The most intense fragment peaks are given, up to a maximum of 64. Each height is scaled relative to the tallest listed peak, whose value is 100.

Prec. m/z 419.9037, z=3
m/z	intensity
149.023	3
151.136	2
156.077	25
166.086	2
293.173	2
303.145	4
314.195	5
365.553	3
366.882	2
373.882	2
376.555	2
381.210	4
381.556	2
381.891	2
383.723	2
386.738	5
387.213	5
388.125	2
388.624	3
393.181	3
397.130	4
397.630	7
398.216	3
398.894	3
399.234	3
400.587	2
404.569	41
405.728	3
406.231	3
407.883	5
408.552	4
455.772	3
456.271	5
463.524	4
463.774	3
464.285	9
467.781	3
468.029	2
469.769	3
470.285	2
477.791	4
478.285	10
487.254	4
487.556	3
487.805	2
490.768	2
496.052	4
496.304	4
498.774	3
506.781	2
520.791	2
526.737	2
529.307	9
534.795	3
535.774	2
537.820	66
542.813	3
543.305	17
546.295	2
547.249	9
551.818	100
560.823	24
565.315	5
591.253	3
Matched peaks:
- 156.077: y1
- 303.145: y2
- 487.254: y7(2+)
- 314.195: b4(2+)
- 478.285: b7(2+)
- 551.818: b8(2+)
- 469.769: b7-NH3(2+)
- 542.813: b8-H2O(2+)
- 543.305: b8-NH3(2+)
Proposed sequence: KRWRQTVFH
Probability correct: 99%
Modified residues: none; Calculated monoisotopic mass: 1256.6891 Da; Precursor error: +0.2 ppm; Matched intensity: 36%; Protein: Methionine adenosyltransferase 2 subunit beta (MAT2B, Q9NZL9); Location: 326-334; Measured neutral mass: 1256.689 Da; Residues the ladder does not order: K1-R2, W3-R4, Q5-V7

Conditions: Source species: Homo sapiens. Conditions of this sample: material: CD34-enriched hematopoietic progenitor cells from mobilized blood; clinical group: benign (no hematological malignancy); extract: HLA class I peptides (W6/32 immunoaffinity); method: nano-LC-MS/MS, Orbitrap Fusion Lumos, CID, positive. The analysis was done without digesting the sample with a protease. The method of fragmentation was CID.